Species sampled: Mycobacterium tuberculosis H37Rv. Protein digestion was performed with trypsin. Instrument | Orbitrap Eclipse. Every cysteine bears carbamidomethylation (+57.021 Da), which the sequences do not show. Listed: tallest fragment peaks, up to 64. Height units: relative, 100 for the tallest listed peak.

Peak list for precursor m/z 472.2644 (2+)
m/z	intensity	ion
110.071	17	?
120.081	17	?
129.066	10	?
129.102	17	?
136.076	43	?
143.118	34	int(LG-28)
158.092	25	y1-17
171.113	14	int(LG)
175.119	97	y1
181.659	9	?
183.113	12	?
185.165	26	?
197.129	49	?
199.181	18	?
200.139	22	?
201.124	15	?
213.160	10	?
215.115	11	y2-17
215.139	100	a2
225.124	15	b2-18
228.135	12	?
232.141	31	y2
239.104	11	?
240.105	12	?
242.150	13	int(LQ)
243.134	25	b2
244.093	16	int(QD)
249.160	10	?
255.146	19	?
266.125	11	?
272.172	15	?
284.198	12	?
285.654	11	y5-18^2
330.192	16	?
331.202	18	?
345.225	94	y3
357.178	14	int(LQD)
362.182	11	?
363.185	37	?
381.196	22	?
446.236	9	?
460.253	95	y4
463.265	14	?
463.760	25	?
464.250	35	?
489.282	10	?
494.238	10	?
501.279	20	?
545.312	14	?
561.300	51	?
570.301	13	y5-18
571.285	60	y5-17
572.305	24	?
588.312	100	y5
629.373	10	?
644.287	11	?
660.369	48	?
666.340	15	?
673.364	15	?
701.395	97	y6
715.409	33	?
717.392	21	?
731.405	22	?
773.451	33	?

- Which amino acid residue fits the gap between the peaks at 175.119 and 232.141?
  Difference 57.022, in line with glycine (G) (residue mass 57.021).

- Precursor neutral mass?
  Taking the proton mass 1.00728 off the m/z and then multiplying by 2 gives 942.514 Da.

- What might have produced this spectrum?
  ELLQDLGR
ID confidence: 99%

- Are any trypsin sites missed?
  It has none.

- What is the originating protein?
  RNA polymerase sigma factor SigA (sigA, P9WGI1), residues 385 to 392.

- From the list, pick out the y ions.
  y1, y2, y3, y4, y5 and y6.